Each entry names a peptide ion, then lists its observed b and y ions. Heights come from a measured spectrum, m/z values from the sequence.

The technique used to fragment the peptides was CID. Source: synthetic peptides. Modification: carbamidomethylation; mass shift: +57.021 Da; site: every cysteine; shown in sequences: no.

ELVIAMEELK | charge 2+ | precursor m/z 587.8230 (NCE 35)
243.134 90 b2
260.197 40 y2
325.165 20 y5²⁺
342.202 110 b3
389.239 40 y3
417.225 40 y7²⁺
455.286 70 b4
466.760 80 y8²⁺
518.282 270 y4
526.324 60 b5
649.323 380 y5
657.364 20 b6
720.360 999 y6
786.407 20 b7
833.444 460 y7
915.449 20 b8
932.512 190 y8
1028.533 30 b9

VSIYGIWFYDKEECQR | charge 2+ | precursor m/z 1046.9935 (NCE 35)
463.255 90 b4
520.277 40 b5
564.243 20 y8²⁺
592.251 140 y4
633.361 40 b6
637.777 30 y9²⁺
686.850 20 b11²⁺
721.293 200 y5
730.817 160 y10²⁺
787.359 110 y11²⁺
815.893 290 b13²⁺
819.440 80 b7
849.388 799 y6
897.401 569 y13²⁺
953.943 240 y14²⁺
959.938 20 b15²⁺
964.415 340 y7
966.508 80 b8
997.459 140 y15²⁺
1127.479 559 y8
1129.572 30 b9
1244.599 100 b10
1274.547 669 y9
1372.694 20 b11
1460.626 999 y10
1501.736 70 b12
1573.710 90 y11
1630.779 230 b13
1790.809 10 b14
1793.795 40 y13
1918.868 20 b15

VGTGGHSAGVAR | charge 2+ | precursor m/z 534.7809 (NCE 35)
175.119 50 y1
246.156 50 y2
258.145 20 b3
345.224 20 y3
349.191 120 y7²⁺
372.188 30 b5
377.701 80 y8²⁺
402.246 180 y4
406.212 260 y9²⁺
412.206 20 b10²⁺
447.725 370 b11²⁺
456.736 999 y10²⁺
473.283 200 y5
485.247 450 y11²⁺
509.247 210 b6
560.315 410 y6
596.279 50 b7
667.316 60 b8
697.374 220 y7
754.395 160 y8
811.417 140 y9
823.406 80 b10
894.443 40 b11
912.465 10 y10
969.486 20 y11

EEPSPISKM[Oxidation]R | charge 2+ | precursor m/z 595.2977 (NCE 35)
259.092 16 b2
374.213 129 y6²⁺
417.729 32 y7²⁺
434.724 161 b8²⁺
466.255 999 y8²⁺
530.776 113 y9²⁺
537.281 48 y4
747.418 129 y6
834.450 32 y7
931.503 113 y8

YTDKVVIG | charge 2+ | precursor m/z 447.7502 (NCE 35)
189.123 250 y2
265.118 220 b2
288.192 20 y3
353.692 60 b6²⁺
380.145 20 b3
387.260 70 y4
410.234 999 b7²⁺
508.240 30 b4
515.355 30 y5
607.309 50 b5
630.382 480 y6
706.377 929 b6
731.430 70 y7
819.461 60 b7

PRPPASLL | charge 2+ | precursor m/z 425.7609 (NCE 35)
132.102 90 y1
245.186 110 y2
254.161 390 b2
260.156 40 b5²⁺
303.672 40 b6²⁺
332.218 30 y3
351.214 589 b3
360.214 999 b7²⁺
403.255 80 y4
519.304 130 b5
597.361 440 y6
606.336 290 b6
719.420 519 b7

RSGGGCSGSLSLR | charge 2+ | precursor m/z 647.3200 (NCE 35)
244.140 91 b2
288.203 121 y2
301.162 61 b3
316.690 30 y6²⁺
331.637 30 b7²⁺
358.183 242 b4
375.235 91 y3
403.664 91 b9²⁺
415.205 91 b5
440.221 30 y8²⁺
460.206 91 b10²⁺
488.319 151 y4
503.722 182 b11²⁺
525.753 30 y11²⁺
560.264 212 b12²⁺
569.269 121 y12²⁺
575.235 333 b6
632.373 999 y6
662.267 151 b7
719.405 363 y7
806.321 333 b9
879.435 91 y8
919.405 484 b10
936.457 61 y9
993.478 151 y10
1006.437 424 b11
1050.500 363 y11
1119.521 818 b12
1137.532 818 y12

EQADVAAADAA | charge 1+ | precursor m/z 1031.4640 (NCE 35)
329.146 10 b3
489.230 10 y6
543.241 100 b5
614.278 70 b6
685.315 140 b7
756.352 20 b8
871.379 749 b9
942.416 999 b10

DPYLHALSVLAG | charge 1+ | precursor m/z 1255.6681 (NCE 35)
626.293 40 b5
697.330 70 b6
767.441 30 y8
810.414 200 b7
880.525 30 y9
897.446 150 b8
996.515 270 b9
1043.588 10 y10
1109.599 649 b10
1140.641 330 y11
1180.636 999 b11

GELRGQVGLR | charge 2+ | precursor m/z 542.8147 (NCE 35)
175.119 735 y1
187.071 29 b2
257.143 29 b5²⁺
288.203 147 y2
300.155 59 b3
315.190 382 y6²⁺
321.172 59 b6²⁺
345.224 264 y3
370.706 88 b7²⁺
399.217 147 b8²⁺
444.293 264 y4
449.783 59 y8²⁺
455.759 59 b9²⁺
456.257 264 b4
513.278 558 b5
514.304 294 y9²⁺
572.352 88 y5
629.373 558 y6
641.337 881 b6
740.405 793 b7
797.426 911 b8
910.510 999 b9